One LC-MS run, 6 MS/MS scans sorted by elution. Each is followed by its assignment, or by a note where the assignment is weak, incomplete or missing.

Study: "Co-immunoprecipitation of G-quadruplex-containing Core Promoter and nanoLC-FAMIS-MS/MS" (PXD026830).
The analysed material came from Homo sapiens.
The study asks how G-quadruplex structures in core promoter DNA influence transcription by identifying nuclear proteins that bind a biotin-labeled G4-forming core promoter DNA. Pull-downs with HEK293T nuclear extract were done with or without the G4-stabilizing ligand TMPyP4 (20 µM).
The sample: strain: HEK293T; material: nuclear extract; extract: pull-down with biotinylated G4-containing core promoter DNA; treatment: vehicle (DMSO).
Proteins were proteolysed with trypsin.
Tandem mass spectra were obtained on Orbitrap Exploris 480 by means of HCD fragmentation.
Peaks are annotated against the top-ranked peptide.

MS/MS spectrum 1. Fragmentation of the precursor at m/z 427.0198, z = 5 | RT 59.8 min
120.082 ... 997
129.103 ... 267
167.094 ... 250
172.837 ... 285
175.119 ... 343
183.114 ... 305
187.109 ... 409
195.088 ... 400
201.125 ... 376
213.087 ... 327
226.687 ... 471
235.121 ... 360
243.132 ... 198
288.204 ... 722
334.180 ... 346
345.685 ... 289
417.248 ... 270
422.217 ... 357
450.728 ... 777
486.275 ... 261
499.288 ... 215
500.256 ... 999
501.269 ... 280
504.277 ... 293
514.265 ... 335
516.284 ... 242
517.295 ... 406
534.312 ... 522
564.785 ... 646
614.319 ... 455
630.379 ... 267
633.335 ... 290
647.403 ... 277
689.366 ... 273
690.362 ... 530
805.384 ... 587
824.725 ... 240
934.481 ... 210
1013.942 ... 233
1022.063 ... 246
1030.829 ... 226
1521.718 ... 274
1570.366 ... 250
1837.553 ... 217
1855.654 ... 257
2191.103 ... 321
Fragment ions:
* 500.256 = b9++
* 120.082 = immonium F
* 288.204 = y2
* 805.384 = y7
* 690.362 = y6
* 614.319 = b11++
* 235.121 = y4-NH3++
* 175.119 = y1
* 633.335 = y5
* 345.685 = y6++
* 417.248 = y3
* 129.103 = a2
* 486.275 = y4
Sequences that fit:
  VGHSIRHPDVEVDGFS[-18.0106]ELR - 80%
Precursor neutral mass: 2130.063 Da

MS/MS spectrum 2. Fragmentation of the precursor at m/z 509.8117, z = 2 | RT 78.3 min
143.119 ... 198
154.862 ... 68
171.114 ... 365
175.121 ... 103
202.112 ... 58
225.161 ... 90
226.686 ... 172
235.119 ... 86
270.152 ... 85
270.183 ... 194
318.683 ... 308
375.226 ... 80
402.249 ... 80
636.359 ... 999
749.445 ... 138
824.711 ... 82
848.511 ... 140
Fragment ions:
* 636.359 = y5
* 171.114 = b2
* 318.683 = y5++
* 143.119 = a2
* 270.183 = b3
* 848.511 = y7
* 749.445 = y6
* 175.121 = y1
* 235.119 = internal-PH
* 270.152 = y4++
* 375.226 = y6++
* 402.249 = y3
Sequences that fit:
  VAVLPHNIR - 99%
Chemical formula: C46H79N15O11 | Precursor neutral mass: 1017.609 Da

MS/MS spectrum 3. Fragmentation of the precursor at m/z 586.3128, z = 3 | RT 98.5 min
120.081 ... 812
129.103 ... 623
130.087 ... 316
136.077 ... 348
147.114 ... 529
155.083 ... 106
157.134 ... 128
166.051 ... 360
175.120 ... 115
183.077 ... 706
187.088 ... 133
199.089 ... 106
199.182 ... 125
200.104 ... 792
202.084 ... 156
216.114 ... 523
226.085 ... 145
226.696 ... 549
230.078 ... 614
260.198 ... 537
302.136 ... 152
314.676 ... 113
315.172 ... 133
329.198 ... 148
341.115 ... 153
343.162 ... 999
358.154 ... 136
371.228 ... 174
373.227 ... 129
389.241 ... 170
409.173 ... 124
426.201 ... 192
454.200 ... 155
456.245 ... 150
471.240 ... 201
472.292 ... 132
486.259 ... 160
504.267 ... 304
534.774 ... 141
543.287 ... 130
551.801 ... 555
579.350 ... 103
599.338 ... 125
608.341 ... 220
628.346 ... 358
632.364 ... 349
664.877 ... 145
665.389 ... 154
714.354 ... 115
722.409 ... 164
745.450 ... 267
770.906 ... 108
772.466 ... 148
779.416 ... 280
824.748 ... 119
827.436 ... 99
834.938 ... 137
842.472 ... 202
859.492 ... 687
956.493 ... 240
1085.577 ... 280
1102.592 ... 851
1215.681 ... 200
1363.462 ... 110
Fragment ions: nothing assigned
Sequences that fit: unknown
Precursor neutral mass: 1755.917 Da

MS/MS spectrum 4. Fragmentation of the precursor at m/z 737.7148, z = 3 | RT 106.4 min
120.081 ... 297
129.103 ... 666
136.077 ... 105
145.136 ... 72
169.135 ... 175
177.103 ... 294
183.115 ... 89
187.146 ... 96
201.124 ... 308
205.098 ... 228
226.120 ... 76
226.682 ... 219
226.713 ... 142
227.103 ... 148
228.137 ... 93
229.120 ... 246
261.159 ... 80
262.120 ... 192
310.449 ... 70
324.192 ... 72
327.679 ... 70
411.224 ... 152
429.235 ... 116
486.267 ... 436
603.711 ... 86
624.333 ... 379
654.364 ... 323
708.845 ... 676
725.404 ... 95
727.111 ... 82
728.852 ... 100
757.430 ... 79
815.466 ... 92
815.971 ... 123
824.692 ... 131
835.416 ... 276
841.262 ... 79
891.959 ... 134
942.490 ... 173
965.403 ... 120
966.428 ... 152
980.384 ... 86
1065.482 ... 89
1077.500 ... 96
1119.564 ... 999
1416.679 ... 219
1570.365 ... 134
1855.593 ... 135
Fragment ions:
* 708.845 = y14++
* 129.103 = y1-H2O
* 486.267 = y4
* 654.364 = y6
* 201.124 = a2
* 835.416 = y17++
* 229.120 = b2
* 1416.679 = y14
* 942.490 = y19++
* 411.224 = b4-H2O
* 891.959 = y18++
* 429.235 = b4
* 1077.500 = y11
* 725.404 = y7
* 228.137 = internal-IGG
* 261.159 = y2
* 327.679 = y6++
Sequences that fit:
  LDVTLGPVPEIGGSEAPAPQNK with a sodium ion in place of a proton (+21.982 Da); the site is not settled - 40%
Precursor neutral mass: 2210.123 Da

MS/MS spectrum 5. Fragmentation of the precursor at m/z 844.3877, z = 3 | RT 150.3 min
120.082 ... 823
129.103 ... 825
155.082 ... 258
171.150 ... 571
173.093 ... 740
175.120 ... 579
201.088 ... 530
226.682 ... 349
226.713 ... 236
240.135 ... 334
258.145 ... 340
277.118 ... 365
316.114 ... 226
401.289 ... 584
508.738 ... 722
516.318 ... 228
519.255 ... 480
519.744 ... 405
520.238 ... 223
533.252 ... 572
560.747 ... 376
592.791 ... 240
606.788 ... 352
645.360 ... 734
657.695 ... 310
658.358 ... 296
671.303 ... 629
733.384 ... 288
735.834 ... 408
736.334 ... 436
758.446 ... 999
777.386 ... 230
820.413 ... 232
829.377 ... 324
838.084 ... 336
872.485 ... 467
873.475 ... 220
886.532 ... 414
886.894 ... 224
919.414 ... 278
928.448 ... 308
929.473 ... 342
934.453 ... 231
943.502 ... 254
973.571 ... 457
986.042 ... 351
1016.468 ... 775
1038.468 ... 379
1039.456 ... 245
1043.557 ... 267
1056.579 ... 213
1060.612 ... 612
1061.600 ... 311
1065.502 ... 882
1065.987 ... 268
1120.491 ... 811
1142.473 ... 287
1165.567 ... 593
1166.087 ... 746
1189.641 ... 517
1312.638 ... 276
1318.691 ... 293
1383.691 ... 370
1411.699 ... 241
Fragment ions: nothing assigned
Sequences that fit: no reliable match
Precursor neutral mass: 2530.141 Da

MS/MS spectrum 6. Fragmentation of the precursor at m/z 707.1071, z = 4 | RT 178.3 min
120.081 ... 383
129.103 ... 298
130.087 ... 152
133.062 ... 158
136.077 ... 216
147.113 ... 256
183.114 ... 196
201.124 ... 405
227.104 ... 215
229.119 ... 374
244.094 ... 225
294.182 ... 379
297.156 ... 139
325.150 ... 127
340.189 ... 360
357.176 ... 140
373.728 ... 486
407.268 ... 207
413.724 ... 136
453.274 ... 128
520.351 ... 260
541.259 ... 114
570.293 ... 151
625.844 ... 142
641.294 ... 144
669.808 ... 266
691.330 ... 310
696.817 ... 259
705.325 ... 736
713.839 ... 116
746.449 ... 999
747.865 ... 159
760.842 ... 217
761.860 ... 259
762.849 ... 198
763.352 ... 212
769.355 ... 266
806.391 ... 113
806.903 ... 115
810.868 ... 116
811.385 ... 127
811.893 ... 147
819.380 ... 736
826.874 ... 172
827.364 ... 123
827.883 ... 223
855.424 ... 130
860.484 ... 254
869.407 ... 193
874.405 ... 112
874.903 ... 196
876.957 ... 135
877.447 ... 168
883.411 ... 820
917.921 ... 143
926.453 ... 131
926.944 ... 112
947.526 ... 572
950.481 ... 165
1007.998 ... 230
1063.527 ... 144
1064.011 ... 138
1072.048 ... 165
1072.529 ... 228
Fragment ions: nothing assigned
Sequences that fit: unknown
Precursor neutral mass: 2824.399 Da